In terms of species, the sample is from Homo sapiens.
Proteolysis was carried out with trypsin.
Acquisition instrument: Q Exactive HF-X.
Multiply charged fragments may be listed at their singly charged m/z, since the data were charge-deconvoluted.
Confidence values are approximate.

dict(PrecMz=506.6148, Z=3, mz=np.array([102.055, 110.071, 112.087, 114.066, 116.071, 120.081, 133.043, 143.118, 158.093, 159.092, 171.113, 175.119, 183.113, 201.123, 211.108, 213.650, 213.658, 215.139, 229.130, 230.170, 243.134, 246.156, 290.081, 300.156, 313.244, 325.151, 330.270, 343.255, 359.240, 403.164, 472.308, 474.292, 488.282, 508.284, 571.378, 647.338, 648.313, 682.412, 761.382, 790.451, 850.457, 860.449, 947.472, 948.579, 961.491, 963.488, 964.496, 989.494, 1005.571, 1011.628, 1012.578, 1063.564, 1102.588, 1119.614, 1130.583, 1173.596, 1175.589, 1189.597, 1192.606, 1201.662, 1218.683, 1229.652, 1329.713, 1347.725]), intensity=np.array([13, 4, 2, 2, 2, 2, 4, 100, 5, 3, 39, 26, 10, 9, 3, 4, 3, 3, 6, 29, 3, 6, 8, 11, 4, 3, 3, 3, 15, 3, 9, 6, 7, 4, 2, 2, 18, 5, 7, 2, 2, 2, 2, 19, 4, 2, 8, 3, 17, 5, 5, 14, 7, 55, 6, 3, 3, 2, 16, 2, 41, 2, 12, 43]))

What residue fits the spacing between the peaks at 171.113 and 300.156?
With a residue mass of 129.043, glutamate (E) matches the gap of 129.043.

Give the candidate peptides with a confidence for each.
* GLEVNK(+229.16)C(+57.02)EIAR [0.99]

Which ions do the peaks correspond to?
imm. E 102.055
imm. R-NH3 112.087
imm. C(cam) 133.043
a2 143.118
y1-NH3 158.093
b2 171.113
y1 175.119
internal LE-CO 215.139
y2-NH3 229.130
whole tag 230.170
internal LE 243.134
y2 246.156
internal C(+57.02)E 290.081
b3 300.156
y3 359.240
internal C(+57.02)EI 403.164
internal NK(+229.16) 472.308
y4 488.282
internal VNK(+229.16) 571.378
internal K(+229.16)C(+57.02)E 647.338
y5 648.313
internal NK(+229.16)C(+57.02)E 761.382
y6 1005.571
y7-NH3 1102.588
y7 1119.614
y8-NH3 1201.662
y8 1218.683
y9-H2O 1329.713
y9 1347.725

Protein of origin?
Coronin-1A (CORO1A, P31146), residues 326 to 336.